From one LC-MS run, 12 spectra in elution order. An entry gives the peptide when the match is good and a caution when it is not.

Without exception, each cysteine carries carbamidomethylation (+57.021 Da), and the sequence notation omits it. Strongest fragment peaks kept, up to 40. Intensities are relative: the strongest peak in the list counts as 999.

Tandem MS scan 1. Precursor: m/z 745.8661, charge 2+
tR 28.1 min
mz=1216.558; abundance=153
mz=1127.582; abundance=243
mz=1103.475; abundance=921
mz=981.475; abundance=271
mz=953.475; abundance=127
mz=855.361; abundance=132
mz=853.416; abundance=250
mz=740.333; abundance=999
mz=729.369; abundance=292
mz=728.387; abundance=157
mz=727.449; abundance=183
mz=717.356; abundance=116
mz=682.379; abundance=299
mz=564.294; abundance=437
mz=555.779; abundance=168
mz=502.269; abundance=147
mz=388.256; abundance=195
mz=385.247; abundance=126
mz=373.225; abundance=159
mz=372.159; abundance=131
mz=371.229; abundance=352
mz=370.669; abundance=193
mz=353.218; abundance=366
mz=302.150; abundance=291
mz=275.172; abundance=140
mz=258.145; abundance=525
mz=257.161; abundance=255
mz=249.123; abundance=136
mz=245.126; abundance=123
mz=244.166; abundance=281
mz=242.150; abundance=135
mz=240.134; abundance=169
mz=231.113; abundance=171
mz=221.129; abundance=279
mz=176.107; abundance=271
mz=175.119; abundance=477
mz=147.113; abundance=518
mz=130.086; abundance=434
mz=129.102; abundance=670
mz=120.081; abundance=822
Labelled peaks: y1 (147.113), y2 (275.172), y3 (388.256), y9 (1127.582), y9 2+ (564.294), b2 (249.123), b9 (1103.475), b10 (1216.558), y1-H2O (129.102), y1-NH3 (130.086), y2-H2O (257.161), y2-NH3 (258.145), y3-NH3 (371.229), y9-NH3 2+ (555.779), b2-H2O (231.113), a2 (221.129), int. LQ (242.150), int. PQRNED (740.333), imm F (120.081)
Best hit: FTDPQRNEDLQK 90%
Error: +1.0 ppm
Share of listed intensity explained: 62%
Neutral mass: 1489.718 Da

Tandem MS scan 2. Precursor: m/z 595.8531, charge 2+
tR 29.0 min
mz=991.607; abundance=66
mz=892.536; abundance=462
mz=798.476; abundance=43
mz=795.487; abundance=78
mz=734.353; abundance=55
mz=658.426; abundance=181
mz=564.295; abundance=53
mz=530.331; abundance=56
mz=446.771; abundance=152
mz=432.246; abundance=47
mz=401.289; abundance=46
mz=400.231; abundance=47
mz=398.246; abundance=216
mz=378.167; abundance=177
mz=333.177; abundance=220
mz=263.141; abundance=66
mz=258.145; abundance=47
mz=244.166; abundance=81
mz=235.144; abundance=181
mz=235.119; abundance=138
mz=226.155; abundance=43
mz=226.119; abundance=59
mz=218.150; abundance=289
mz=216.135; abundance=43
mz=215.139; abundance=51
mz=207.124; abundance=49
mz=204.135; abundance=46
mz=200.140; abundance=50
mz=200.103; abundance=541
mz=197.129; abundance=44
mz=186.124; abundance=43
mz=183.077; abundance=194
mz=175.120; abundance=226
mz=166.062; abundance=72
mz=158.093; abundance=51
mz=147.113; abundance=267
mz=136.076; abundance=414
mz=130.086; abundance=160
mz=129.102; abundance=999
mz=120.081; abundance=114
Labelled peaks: y1 (175.120), y3 (401.289), y4 (530.331), y5 (658.426), y6 (795.487), y6 2+ (398.246), y7 (892.536), y7 2+ (446.771), y8 (991.607), b2 (200.103), y1-NH3 (158.093), b2-NH3 (183.077)
Best hit: AQVPHKELLR 99%
Error: -1.3 ppm
Share of listed intensity explained: 37%
Neutral mass: 1189.692 Da

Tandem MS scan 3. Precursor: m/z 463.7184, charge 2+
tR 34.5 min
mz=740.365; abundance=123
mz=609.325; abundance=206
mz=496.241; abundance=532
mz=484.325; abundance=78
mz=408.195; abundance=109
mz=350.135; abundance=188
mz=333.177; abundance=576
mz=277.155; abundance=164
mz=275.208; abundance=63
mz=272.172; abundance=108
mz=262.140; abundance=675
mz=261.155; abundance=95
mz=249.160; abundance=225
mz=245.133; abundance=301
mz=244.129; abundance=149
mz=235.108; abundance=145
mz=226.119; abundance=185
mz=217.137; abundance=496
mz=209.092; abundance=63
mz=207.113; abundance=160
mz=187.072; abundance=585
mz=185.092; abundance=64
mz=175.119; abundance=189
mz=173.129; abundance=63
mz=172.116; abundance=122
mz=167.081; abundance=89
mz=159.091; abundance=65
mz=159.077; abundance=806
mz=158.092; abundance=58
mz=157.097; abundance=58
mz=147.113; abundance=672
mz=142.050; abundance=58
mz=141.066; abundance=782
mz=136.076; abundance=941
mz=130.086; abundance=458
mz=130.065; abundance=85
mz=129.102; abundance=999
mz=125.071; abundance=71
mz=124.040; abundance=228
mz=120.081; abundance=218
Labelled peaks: y1 (147.113), y2 (262.140), y3 (333.177), y4 (496.241), y5 (609.325), y6 (740.365), b2 (187.072), y1-H2O (129.102), y1-NH3 (130.086), y2-H2O (244.129), a2 (159.077), int. YA-CO (207.113), int. ML-CO (217.137), int. YA (235.108), int. ML (245.133), int. LY-CO (249.160), int. LY (277.155), int. YAD (350.135), int. MLY (408.195), imm Y (136.076)
Best hit: GEMLYADK 99%
Error: +0.8 ppm
Share of listed intensity explained: 76%
Neutral mass: 925.422 Da

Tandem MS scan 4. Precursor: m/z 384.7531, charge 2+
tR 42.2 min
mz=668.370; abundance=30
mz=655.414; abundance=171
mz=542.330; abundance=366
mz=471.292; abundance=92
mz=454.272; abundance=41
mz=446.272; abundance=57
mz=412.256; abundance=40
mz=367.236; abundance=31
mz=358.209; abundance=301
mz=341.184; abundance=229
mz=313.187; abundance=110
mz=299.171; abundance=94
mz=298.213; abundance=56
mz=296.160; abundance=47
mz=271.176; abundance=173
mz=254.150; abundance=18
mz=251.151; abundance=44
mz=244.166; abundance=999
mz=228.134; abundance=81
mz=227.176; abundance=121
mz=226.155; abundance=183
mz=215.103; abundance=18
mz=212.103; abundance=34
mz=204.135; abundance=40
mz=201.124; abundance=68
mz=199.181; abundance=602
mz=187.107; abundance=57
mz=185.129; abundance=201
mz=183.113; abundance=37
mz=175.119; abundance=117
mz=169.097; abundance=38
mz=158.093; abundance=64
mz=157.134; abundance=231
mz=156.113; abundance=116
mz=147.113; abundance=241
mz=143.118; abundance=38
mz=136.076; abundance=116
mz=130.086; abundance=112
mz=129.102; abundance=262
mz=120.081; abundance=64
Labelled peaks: y1 (147.113), y2 (244.166), y3 (358.209), y4 (471.292), y5 (542.330), y6 (655.414), b2 (227.176), b3 (298.213), y1-H2O (129.102), y1-NH3 (130.086), y2-H2O (226.155), y3-NH3 (341.184), a2 (199.181), int. LA-CO (157.134), int. LA (185.129), int. NP (212.103), int. IN (228.134), int. AIN (299.171), int. LAIN (412.256)
Best hit: ILAINPK 50%; IIALNPK 50%
These differ only by I and L, which have the same mass.
Neutral mass: 767.492 Da

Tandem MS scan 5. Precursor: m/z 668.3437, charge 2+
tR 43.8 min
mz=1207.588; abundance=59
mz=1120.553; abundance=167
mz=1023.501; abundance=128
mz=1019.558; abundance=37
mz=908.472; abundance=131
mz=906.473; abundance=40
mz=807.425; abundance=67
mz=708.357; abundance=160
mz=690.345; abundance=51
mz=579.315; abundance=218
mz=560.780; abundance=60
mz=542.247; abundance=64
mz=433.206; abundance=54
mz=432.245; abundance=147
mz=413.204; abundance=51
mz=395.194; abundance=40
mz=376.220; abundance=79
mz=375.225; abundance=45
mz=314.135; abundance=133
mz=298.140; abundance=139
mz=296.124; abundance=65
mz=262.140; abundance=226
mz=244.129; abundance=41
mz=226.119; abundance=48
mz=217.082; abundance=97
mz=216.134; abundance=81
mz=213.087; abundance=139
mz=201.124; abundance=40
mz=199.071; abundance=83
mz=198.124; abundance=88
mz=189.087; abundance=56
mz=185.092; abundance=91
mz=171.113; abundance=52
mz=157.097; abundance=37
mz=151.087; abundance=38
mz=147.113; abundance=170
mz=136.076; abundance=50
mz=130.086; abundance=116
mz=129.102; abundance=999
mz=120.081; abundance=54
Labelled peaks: y1 (147.113), y2 (262.140), y3 (375.225), y4 (432.245), y5 (579.315), y6 (708.357), y7 (807.425), y8 (908.472), y9 (1023.501), y10 (1120.553), y10 2+ (560.780), y11 (1207.588), b2 (216.134), y1-H2O (129.102), y1-NH3 (130.086), y2-H2O (244.129), y6-H2O (690.345), b2-H2O (198.124), int. SP-CO (157.097), int. GI (171.113), int. SP (185.092), int. DT-CO (189.087), int. DT-H2O (199.071), int. TV (201.124), int. PD (213.087), int. DT (217.082), int. PDT-H2O (296.124), int. PDT (314.135), int. PDTV (413.204), int. VEFG (433.206), int. PDTVE (542.247), imm F (120.081)
Best hit: KSPDTVEFGIDK 99%
Error: +0.8 ppm
Share of listed intensity explained: 89%
Neutral mass: 1334.673 Da

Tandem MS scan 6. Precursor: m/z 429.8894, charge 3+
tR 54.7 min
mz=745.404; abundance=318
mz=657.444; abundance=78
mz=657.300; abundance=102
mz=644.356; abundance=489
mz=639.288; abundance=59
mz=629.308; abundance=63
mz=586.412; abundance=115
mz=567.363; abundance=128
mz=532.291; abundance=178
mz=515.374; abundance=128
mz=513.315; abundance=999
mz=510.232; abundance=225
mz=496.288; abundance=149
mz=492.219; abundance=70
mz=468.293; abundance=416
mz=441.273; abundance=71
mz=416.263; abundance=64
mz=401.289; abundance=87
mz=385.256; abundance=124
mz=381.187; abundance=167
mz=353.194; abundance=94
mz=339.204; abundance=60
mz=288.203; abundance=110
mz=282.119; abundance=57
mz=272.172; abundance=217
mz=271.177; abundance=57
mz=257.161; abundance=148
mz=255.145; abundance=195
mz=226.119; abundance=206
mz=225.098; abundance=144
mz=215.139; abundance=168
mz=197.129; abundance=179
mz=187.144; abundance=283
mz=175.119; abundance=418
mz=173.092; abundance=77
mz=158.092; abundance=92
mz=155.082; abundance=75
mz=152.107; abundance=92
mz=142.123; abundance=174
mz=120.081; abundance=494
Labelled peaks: y1 (175.119), y2 (272.172), y3 (385.256), y4 (532.291), b2 (225.098), b3 (282.119), b4 (381.187), b5 (510.232), b6 (657.300), y1-NH3 (158.092), y2-NH3 (255.145), y4-CH4SO (468.293), y5-CH4SO (567.363), b5-H2O (492.219), b6-H2O (639.288), a4 (353.194), a6 (629.308), imm F (120.081)
Best hit: HSGVEFVM(ox)IPR 99%
Error: +1.7 ppm
Share of listed intensity explained: 44%
Neutral mass: 1286.646 Da
Further peaks fit a co-eluting peptide: LTMPQLR (2+), giving b2 (215.139), y2 (288.203), y3 (416.263), y4 (513.315), y5 (644.356), y6 (745.404)

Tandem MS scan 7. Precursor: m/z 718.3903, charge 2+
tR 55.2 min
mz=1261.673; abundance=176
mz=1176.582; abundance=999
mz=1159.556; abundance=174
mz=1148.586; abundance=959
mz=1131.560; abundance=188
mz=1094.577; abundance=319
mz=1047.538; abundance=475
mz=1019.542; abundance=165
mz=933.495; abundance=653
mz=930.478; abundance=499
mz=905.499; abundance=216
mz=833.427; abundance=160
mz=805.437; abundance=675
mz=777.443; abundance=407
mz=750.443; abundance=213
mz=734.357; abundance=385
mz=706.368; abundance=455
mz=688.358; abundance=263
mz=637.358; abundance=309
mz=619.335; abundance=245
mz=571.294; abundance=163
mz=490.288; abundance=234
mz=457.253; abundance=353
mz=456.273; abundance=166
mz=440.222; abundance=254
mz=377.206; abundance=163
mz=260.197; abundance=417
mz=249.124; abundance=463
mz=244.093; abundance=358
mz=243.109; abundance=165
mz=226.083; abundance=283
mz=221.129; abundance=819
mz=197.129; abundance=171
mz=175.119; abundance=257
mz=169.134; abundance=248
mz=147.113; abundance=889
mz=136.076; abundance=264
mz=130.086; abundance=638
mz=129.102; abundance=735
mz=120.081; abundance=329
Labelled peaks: y1 (147.113), y2 (260.197), b3 (456.273), b4 (619.335), b5 (706.368), b6 (805.437), b7 (933.495), b8 (1047.538), b9 (1176.582), y1-H2O (129.102), y1-NH3 (130.086), b5-H2O (688.358), b9-NH3 (1159.556), a6 (777.443), a7 (905.499), a8 (1019.542), a9 (1148.586), int. NE-H2O (226.083), int. QN (243.109), int. NE (244.093), imm Y (136.076)
Best hit: RLWYSVQNEIK 99%
Error: +2.9 ppm
Share of listed intensity explained: 63%
Neutral mass: 1434.766 Da

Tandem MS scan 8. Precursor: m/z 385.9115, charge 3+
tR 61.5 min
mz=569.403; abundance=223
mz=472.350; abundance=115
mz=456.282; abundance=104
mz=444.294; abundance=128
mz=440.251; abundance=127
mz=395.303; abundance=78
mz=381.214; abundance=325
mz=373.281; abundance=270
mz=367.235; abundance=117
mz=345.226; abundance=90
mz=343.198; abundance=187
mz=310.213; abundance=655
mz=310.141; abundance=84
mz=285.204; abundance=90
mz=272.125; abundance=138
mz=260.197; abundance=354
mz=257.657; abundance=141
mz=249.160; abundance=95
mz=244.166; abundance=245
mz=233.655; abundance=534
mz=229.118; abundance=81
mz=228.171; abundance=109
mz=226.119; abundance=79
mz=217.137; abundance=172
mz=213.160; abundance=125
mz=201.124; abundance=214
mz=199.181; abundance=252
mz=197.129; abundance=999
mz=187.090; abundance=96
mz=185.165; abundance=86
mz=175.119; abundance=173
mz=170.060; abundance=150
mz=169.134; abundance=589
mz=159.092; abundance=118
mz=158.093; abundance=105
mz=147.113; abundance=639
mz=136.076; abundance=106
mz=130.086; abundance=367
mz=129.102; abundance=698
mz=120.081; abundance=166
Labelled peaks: y1 (147.113), y2 (260.197), y3 (373.281), y4 (472.350), y5 (569.403), y5 2+ (285.204), b2 (228.171), b3 (343.198), b4 (456.282), y1-H2O (129.102), y1-NH3 (130.086), b8-NH3 2+ (440.251), int. PVL (310.213)
Best hit: VKDIMPVLIK 99%
Error: +2.6 ppm
Share of listed intensity explained: 42%
Neutral mass: 1154.713 Da

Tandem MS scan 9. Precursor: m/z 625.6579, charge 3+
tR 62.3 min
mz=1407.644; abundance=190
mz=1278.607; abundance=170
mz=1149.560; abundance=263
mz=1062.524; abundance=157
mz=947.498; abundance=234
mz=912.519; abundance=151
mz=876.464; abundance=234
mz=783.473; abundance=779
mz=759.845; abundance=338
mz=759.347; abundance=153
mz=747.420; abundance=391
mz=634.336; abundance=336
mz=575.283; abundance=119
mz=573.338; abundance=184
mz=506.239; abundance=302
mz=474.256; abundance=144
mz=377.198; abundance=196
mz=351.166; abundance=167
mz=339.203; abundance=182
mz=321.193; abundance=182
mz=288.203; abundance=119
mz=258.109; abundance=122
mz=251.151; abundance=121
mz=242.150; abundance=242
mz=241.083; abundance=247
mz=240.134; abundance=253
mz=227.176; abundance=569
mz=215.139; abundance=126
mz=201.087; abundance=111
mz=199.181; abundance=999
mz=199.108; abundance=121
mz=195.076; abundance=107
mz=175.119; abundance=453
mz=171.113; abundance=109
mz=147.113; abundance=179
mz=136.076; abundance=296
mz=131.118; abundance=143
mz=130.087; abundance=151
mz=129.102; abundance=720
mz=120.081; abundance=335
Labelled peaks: y1 (175.119), y3 (377.198), y4 (506.239), y5 (634.336), y6 (747.420), y7 (876.464), y8 (947.498), y8 2+ (474.256), y9 (1062.524), y10 (1149.560), y10 2+ (575.283), y11 (1278.607), y12 (1407.644), b2 (227.176), y13-H2O 2+ (759.347), y13-NH3 2+ (759.845), a2 (199.181), int. AE (201.087), int. IQ (242.150), int. QE (258.109)
Best hit: LLIQEESDAELKEMAR 99%
Error: +3.4 ppm
Share of listed intensity explained: 55%
Neutral mass: 1873.952 Da

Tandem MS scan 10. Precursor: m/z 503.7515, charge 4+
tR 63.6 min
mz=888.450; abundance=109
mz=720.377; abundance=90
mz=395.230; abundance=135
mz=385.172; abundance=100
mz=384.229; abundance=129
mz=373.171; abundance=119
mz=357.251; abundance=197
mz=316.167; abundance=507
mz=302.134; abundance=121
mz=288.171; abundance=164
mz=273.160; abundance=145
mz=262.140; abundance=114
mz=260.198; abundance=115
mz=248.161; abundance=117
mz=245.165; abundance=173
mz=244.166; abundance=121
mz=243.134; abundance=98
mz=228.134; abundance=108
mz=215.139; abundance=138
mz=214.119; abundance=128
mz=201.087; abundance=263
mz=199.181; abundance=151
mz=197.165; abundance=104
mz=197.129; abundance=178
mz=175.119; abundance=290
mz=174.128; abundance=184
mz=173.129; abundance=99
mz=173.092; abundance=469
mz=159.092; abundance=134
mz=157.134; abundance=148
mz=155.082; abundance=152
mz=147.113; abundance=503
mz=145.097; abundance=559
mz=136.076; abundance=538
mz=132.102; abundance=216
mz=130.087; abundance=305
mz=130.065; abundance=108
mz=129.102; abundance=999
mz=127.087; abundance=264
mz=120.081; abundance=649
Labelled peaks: y1 (147.113), y2 (262.140), y7 (888.450), b2 (173.092), b3 (302.134), b4 (373.171), y1-H2O (129.102), y1-NH3 (130.087), b2-H2O (155.082), a2 (145.097), imm Y (136.076)
Best hit: TAEAIAEGMLHATYKYDK 90%
Error: +2.4 ppm
Share of listed intensity explained: 43%
Neutral mass: 2010.977 Da

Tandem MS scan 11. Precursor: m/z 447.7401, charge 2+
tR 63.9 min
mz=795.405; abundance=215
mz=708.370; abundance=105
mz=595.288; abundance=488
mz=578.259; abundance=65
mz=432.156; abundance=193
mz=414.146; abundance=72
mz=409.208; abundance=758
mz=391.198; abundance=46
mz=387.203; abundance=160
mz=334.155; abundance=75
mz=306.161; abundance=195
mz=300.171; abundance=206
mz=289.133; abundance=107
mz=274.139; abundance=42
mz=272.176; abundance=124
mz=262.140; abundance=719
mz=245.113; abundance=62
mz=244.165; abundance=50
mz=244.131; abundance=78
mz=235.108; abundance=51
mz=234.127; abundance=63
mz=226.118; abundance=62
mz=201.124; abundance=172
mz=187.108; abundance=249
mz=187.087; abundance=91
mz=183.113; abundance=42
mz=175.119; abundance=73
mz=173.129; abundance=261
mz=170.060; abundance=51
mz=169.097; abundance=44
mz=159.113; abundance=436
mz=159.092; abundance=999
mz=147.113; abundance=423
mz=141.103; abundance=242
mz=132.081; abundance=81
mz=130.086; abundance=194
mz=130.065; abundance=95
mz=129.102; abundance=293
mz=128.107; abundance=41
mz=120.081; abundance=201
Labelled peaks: y1 (147.113), y2 (262.140), y3 (409.208), y4 (595.288), y5 (708.370), y6 (795.405), b2 (187.108), y1-H2O (129.102), y1-NH3 (130.086), y2-H2O (244.131), y2-NH3 (245.113), y3-H2O (391.198), y4-NH3 (578.259), b2-H2O (169.097), a2 (159.113), int. SI-CO (173.129), int. SI-H2O (183.113), int. SI (201.124), int. IW-CO (272.176), int. IW (300.171), int. WF-CO (306.161), int. WF (334.155), int. SIW (387.203), imm F (120.081), imm W (159.092)
Best hit: VSIWFDK 99%
Error: +1.1 ppm
Share of listed intensity explained: 83%
Neutral mass: 893.466 Da

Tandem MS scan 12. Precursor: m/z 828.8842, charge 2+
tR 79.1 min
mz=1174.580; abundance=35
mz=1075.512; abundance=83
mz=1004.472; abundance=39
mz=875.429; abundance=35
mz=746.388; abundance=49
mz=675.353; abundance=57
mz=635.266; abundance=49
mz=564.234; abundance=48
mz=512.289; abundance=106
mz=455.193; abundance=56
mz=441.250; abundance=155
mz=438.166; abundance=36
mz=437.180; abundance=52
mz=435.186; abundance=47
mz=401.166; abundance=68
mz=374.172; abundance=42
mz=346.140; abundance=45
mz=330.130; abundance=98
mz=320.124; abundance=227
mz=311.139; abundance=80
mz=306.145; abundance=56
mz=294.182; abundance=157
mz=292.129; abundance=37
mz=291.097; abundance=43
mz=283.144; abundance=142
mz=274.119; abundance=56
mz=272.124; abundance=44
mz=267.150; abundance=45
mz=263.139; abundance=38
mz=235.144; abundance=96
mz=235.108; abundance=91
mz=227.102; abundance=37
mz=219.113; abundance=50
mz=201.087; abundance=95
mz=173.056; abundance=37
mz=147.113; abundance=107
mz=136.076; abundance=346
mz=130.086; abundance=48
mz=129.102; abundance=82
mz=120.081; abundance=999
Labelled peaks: y1 (147.113), y2 (294.182), y3 (441.250), y4 (512.289), y5 (675.353), y6 (746.388), y7 (875.429), y8 (1004.472), y9 (1075.512), y10 (1174.580), b2 (173.056), b3 (320.124), y1-H2O (129.102), y1-NH3 (130.086), a3 (292.129), int. AE (201.087), int. AF (219.113), int. AY (235.108), int. YV-CO (235.144), int. YV (263.139), int. FY-CO (283.144), int. AYA (306.145), int. FY (311.139), int. AEE (330.130), int. AEEA (401.166), int. EAYA (435.186), imm F (120.081), imm Y (136.076)
Best hit: GDFYVAEEAYAFFK 99%
Error: +1.9 ppm
Share of listed intensity explained: 86%
Neutral mass: 1655.754 Da

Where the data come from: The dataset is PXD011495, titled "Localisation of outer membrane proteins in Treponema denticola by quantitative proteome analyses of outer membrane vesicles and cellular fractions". The material is from Treponema denticola ATCC 35405. Label-free proteomics of Treponema denticola outer membrane vesicles and cellular fractions to localise outer membrane proteins and lipoproteins. Whole cell samples are compared with other fractions across replicates. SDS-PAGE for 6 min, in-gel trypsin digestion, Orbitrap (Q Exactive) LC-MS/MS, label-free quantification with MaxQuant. Recorded for this sample: strain: ATCC 35405. Cleavage enzyme: trypsin. Setup: Q Exactive, HCD.